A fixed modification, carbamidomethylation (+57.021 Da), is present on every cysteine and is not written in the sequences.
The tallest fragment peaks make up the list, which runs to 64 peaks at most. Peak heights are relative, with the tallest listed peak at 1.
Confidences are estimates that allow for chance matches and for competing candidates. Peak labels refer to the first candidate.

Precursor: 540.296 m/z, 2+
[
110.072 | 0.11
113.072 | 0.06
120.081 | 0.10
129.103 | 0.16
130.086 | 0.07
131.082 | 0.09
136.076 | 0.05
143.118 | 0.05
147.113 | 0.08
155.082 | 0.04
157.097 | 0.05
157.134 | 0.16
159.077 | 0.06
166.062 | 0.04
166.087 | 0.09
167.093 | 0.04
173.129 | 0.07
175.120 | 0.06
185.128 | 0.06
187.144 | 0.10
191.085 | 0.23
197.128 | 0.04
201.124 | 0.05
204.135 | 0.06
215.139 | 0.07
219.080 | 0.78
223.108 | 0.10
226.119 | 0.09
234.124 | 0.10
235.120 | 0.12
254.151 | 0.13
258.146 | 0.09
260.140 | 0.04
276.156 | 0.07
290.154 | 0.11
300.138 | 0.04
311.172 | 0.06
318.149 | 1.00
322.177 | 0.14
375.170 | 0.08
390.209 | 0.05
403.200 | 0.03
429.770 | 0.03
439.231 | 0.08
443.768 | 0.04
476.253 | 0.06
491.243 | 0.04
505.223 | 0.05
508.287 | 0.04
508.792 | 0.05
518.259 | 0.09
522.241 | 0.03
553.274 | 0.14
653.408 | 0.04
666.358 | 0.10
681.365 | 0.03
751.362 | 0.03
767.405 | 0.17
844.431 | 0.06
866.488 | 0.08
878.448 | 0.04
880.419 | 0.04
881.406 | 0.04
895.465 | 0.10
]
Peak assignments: {"136.076": "immonium Y", "157.134": "a2", "175.120": "y1", "185.128": "b2", "390.209": "y3", "439.231": "y7-H2O²⁺", "553.274": "y4", "666.358": "y5", "767.405": "y6", "895.465": "y7"}
What it could be:
- ALQTLYTNR (secure)
Mods: none
Molecular formula: C47H78N14O15
Calculated monoisotopic mass: 1078.5771 Da
Cleavages seen: 6 of 8
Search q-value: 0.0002
Order taken from the database: A1-L2, T7-N8

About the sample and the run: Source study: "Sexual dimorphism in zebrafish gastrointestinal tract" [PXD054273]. The sample was sourced from Danio rerio. Label-free proteomics of the zebrafish gastrointestinal tract to identify proteins underlying sexual dimorphism in digestion, absorption and drug metabolism. Sample conditions: material: gastrointestinal tract. Digestion of the proteins employed trypsin. For these measurements the instrument was Q Exactive HF and fragmentation was done by HCD.